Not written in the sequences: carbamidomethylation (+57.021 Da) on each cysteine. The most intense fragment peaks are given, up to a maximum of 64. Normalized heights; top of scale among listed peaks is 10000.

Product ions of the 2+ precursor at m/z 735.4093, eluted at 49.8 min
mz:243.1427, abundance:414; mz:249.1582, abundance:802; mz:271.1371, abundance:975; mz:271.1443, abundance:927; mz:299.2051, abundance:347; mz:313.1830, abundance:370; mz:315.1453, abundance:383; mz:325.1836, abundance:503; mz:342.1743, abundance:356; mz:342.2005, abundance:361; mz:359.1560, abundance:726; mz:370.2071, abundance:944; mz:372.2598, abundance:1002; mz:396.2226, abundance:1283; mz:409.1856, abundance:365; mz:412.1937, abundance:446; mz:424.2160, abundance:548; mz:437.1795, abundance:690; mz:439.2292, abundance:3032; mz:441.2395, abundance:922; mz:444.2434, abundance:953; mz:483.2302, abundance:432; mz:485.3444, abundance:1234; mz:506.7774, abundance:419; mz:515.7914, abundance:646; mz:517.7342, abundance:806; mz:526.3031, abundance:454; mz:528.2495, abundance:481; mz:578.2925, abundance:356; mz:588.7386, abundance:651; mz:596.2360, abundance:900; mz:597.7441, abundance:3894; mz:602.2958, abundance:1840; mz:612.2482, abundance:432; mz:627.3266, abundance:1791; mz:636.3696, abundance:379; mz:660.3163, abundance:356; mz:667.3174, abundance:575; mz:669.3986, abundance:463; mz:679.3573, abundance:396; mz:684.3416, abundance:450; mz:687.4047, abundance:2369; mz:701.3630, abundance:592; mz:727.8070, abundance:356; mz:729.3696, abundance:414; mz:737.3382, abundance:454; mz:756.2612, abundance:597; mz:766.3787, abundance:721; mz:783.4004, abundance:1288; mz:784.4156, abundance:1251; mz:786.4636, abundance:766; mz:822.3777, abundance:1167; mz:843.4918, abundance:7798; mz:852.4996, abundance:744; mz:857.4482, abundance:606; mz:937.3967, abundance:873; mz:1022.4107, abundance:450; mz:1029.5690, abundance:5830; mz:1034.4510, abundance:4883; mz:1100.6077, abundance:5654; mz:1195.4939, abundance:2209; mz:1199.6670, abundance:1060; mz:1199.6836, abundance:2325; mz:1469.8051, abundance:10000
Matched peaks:
372.2598,y3
485.3444,y4
687.4047,y6
786.4636,y7
843.4918,y8
1029.5690,y9
1100.6077,y10
1199.6836,y11
271.1371,b3
370.2071,b4
441.2395,b5
627.3266,b6
684.3416,b7
783.4004,b8
669.3986,y6-H2O
506.7774,y9-NH3²⁺
424.2160,b5-NH3
667.3174,b7-NH3
766.3787,b8-NH3
243.1427,a3
1469.8051,parent
315.1453,int AWG
359.1560,int GVSD
444.2434,int SDIK
Best hit: GNVVAWGVSDIKPK
Estimated confidence: secure
Mods: none | Chemical formula: C67H108N18O19 | Monoisotopic mass: 1468.8038 Da | Intensity explained: 57% | Cleavages seen: 8 of 13 | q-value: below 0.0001 | From protein: Pentraxin-related protein PTX3-like (A0A8C1QCN2)

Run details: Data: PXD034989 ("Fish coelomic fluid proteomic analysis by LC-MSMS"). Proteins were digested with trypsin. Mass spectrometer: timsTOF Pro.